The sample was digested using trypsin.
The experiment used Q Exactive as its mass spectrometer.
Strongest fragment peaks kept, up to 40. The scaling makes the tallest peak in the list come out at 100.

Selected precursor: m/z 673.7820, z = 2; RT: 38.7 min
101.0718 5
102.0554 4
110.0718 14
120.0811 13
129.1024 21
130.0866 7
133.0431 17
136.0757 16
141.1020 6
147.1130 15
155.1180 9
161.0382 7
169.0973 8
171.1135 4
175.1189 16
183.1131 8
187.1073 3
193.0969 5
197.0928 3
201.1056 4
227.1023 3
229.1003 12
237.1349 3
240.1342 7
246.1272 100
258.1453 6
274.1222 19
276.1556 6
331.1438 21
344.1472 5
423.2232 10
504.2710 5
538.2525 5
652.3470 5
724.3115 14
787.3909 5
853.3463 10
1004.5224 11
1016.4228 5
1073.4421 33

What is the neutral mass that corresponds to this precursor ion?
It comes to 1345.549 Da, via (m/z − 1.00728) × 2.

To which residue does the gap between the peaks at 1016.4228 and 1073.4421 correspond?
The observed gap, 57.0193, agrees with the residue mass of glycine (G), 57.0215.

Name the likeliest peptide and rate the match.
C[Carbamidomethyl]LGYEGEDFEK [confident]

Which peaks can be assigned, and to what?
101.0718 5 ?
102.0554 4 imm(E)
110.0718 14 ?
120.0811 13 imm(F)
129.1024 21 y1-H2O
130.0866 7 y1-NH3
133.0431 17 a1
136.0757 16 imm(Y)
141.1020 6 ?
147.1130 15 y1
155.1180 9 ?
161.0382 7 ?
169.0973 8 ?
171.1135 4 LG internal
175.1189 16 ?
183.1131 8 ?
187.1073 3 ?
193.0969 5 ?
197.0928 3 ?
201.1056 4 ?
227.1023 3 ?
229.1003 12 ?
237.1349 3 ?
240.1342 7 ?
246.1272 100 a2
258.1453 6 y2-H2O
274.1222 19 b2
276.1556 6 y2
331.1438 21 b3
344.1472 5 ?
423.2232 10 y3
504.2710 5 ?
538.2525 5 y4
652.3470 5 ?
724.3115 14 y6
787.3909 5 ?
853.3463 10 ?
1004.5224 11 ?
1016.4228 5 y8
1073.4421 33 y9

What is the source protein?
Cell division protein PomZ (pomZ, Q1DEM0), residues 98 to 108.